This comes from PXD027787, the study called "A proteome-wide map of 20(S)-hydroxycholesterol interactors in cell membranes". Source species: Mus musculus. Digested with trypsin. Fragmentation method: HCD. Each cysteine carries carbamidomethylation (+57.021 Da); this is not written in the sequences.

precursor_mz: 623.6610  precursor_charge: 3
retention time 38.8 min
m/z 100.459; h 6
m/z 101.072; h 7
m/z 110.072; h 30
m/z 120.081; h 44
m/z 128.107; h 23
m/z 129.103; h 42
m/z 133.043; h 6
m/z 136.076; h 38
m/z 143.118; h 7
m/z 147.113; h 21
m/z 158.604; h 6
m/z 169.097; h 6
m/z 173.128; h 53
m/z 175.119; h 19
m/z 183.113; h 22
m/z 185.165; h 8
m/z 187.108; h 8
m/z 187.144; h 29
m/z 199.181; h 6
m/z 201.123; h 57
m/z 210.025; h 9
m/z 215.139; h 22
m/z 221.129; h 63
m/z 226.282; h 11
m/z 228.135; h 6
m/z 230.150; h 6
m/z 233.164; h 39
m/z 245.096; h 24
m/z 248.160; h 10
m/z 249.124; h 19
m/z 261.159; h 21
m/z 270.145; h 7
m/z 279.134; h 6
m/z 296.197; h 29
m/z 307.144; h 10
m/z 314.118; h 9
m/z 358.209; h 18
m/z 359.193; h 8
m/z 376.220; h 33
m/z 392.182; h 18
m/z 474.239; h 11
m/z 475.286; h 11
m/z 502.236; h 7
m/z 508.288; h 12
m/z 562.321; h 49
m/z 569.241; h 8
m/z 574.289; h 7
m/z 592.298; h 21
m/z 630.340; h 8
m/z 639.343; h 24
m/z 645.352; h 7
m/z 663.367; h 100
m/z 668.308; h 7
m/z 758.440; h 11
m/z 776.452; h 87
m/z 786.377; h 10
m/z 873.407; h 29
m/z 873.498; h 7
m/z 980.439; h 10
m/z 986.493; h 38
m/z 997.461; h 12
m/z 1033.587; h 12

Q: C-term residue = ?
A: K, lysine.

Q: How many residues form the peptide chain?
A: The peptide is 17 residues long.

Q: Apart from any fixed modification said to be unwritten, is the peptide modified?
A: Yes, report oxidation on M7.

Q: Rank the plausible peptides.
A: VTLYDPM[Oxidation]SGILTSVQTK
Estimated probability: 99%

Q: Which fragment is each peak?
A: [(101.072, "Imm-Q"), (129.103, "y1-H2O"), (136.076, "Imm-Y"), (147.113, "y1"), (169.097, "internal-SV-H2O"), (173.128, "a2"), (183.113, "b2-H2O"), (187.108, "internal-SV"), (187.144, "internal-TL-CO"), (201.123, "b2"), (215.139, "internal-TL"), (228.135, "internal-VQ"), (230.150, "y2-H2O"), (245.096, "internal-PM[Oxidation]"), (248.160, "y2"), (296.197, "b3-H2O"), (358.209, "y3-H2O"), (359.193, "y3-NH3"), (376.220, "y3"), (392.182, "internal-LYD"), (475.286, "y4"), (502.236, "internal-PM[Oxidation]SGI"), (508.288, "y10-H2O++"), (562.321, "y5"), (574.289, "b5-H2O"), (592.298, "b5"), (630.340, "y12-H2O++"), (639.343, "y12++"), (645.352, "y6-H2O"), (663.367, "y6"), (758.440, "y7-H2O"), (776.452, "y7"), (980.439, "b9"), (1033.587, "y10")]